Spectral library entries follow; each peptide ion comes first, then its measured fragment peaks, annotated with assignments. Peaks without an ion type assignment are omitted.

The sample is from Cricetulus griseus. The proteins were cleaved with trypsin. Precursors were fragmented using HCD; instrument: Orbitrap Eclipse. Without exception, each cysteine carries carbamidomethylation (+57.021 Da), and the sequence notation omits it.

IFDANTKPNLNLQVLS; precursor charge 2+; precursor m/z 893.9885
233.165, 100% a2
735.388, 75% b13^2
261.160, 60% b2
671.357, 60% b12^2
614.823, 56% b11^2
1341.707, 52% b12
726.875, 51% b13-NH3^2
376.183, 48% b3
1228.629, 44% b11
662.848, 41% b12-NH3^2
1469.774, 38% b13
1114.581, 35% b10
606.309, 34% b11-NH3^2
784.920, 34% b14^2
762.413, 32% a7
790.408, 27% b7
561.274, 24% b5
776.413, 20% b14-NH3^2
605.812, 19% b11-H2O^2
552.315, 19% PNLNL internal
447.225, 18% b4
219.134, 18% y2
1001.497, 18% b9
356.190, 17% NLQ internal
726.378, 16% b13-H2O^2
1324.685, 16% b12-NH3
1526.816, 16% y14
402.161, 16% DANT internal
1211.597, 16% b11-NH3
300.194, 16% y3-H2O
773.382, 14% b7-NH3
446.255, 13% y4
1323.682, 13% b12-H2O
1313.718, 13% a12
Conf.: 99%

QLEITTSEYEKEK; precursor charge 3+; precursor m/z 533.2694
614.312, 100% y10^2
557.766, 29% y9^2
912.420, 28% y7
696.355, 20% y5
527.597, 17% parent-NH3^3
507.241, 15% y8^2
527.261, 15% parent-H2O^3
1013.480, 13% y8
214.155, 12% a2
1114.524, 12% y9
669.819, 11% y11-H2O^2
225.123, 9% b2-NH3
515.274, 9% y4-H2O
456.720, 8% y7^2
404.252, 8% y3
353.181, 8% b3-H2O
354.166, 7% b3-NH3
466.268, 7% b4-H2O
242.149, 6% b2
567.312, 6% b5-H2O
258.146, 6% y2-H2O
670.330, 5% y11-NH3^2
Conf.: 99%

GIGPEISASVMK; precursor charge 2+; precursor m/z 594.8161
143.117, 100% a2
622.320, 94% y6
735.404, 73% y7
481.254, 72% y9^2
1018.520, 68% y10
864.452, 52% y8
284.123, 51% GPE internal
585.812, 44% parent-H2O^2
129.102, 40% y1-H2O
227.102, 36% PE internal
155.081, 34% GP internal
127.086, 32% GP-CO internal
171.112, 28% b2
961.495, 26% y9
147.112, 24% y1
509.764, 24% y10^2
278.153, 22% y2
199.107, 18% PE-CO internal
535.289, 18% y5
500.760, 13% y10-H2O^2
173.128, 13% IS-CO internal
846.436, 12% y8-H2O
228.133, 12% b3
464.253, 12% y4
130.086, 11% y1-NH3
201.122, 10% IS internal
397.209, 9% IGPE internal
472.249, 9% y9-H2O^2
200.139, 6% a3
377.220, 6% y3
340.188, 5% PEI internal
243.134, 4% EI internal
258.144, 4% ASV internal
240.133, 4% ASV-H2O internal
454.229, 4% b5
893.478, 4% b10-H2O
436.217, 4% b5-H2O
426.235, 4% a5
215.139, 4% EI-CO internal
Conf.: 99%

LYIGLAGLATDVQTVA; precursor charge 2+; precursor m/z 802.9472
277.154, 100% b2
249.160, 67% a2
1088.594, 50% b11
688.399, 39% b7
631.378, 39% b6
447.259, 36% b4
189.123, 34% y2
1187.660, 32% b12
242.150, 31% GLA internal
560.346, 27% b5
872.525, 26% b9
1027.551, 24% y11-H2O
390.241, 24% b3
284.196, 18% IGL internal
444.205, 15% TDVQ internal
603.384, 15% a6
Conf.: 99%

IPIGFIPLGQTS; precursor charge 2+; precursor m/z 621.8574
641.398, 100% b6
528.316, 84% b5
207.097, 61% y2
183.150, 48% a2
211.144, 43% b2
1036.614, 42% b10
189.086, 36% y2-H2O
851.542, 36% b8
396.225, 31% PLGQ internal
584.306, 31% y6-H2O
415.234, 27% PIGF internal
908.569, 26% b9
186.087, 26% GQ internal
613.402, 24% a6
268.166, 16% PIG internal
374.173, 15% y4-H2O
602.319, 13% y6
Conf.: 99%

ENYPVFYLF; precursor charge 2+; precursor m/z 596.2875
136.075, 100% Imm-Y
166.086, 64% y1
279.170, 32% y2
750.346, 27% b6
197.129, 23% PV internal
344.198, 15% PVF internal
507.256, 13% YPVF internal
169.133, 13% PV-CO internal
249.161, 13% YL-CO internal
407.153, 10% b3
603.287, 10% b5
277.156, 9% YL internal
244.092, 8% b2
Conf.: 99%